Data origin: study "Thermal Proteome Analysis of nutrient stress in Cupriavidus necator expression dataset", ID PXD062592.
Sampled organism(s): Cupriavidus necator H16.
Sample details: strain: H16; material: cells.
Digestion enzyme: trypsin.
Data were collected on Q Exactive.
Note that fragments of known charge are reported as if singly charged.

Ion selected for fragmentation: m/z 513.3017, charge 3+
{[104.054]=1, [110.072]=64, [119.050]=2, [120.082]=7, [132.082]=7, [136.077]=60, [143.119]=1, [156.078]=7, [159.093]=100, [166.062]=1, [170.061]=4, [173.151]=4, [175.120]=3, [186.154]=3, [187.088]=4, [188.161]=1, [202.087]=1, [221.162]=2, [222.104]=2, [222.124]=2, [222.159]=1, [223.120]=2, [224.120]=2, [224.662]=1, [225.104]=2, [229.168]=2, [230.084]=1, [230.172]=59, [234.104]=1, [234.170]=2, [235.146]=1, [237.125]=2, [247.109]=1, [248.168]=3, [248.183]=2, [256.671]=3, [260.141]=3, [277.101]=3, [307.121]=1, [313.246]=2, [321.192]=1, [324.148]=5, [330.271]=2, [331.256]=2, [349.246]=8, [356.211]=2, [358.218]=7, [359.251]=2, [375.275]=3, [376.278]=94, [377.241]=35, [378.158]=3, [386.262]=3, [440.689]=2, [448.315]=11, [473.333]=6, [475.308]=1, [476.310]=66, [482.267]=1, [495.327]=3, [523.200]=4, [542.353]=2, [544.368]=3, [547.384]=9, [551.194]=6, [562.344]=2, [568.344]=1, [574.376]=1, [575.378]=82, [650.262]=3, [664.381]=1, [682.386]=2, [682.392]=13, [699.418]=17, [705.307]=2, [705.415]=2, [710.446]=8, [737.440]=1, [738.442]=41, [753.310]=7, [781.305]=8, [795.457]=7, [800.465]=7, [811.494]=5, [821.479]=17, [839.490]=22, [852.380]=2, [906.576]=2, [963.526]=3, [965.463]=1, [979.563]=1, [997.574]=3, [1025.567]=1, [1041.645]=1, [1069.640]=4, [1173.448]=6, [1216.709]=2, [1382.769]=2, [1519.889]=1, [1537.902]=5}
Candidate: [TMT6plex]-FVVYTWHK[TMT6plex]
Conf.: 0.99
Modified residues: a TMT 6/10/11-plex tag on the N-terminus and a TMT 6/10/11-plex tag on K8
Formula: C71[13C]8H114N14[15N]2O15
Mass error: -1.7 ppm
Matched intensity: 79%
From protein: ABC-type transporter, periplasmic component: HAAT family (livK1, Q0K8G3)
Residues: 356-363
Taxon: Cupriavidus necator
Neutral mass: 1536.883 Da
Annotated peaks:
  110.07 imm H
  120.08 imm F
  136.08 imm Y
  159.09 imm W
  230.17 tag ion
  324.15 int(WH)
  349.25 a1
  359.25 y1-NH3
  376.28 y1
  377.24 b1
  448.32 a2
  476.31 b2
  482.27 y5++
  495.33 y2-H2O
  547.38 a3
  575.38 b3
  682.39 y3-NH3
  699.42 y3
  710.45 a4
  738.44 b4
  800.47 y4
  811.49 a5
  821.48 b5-H2O
  839.49 b5
  963.53 y5
  997.57 a6
  1025.57 b6
  1537.90 precursor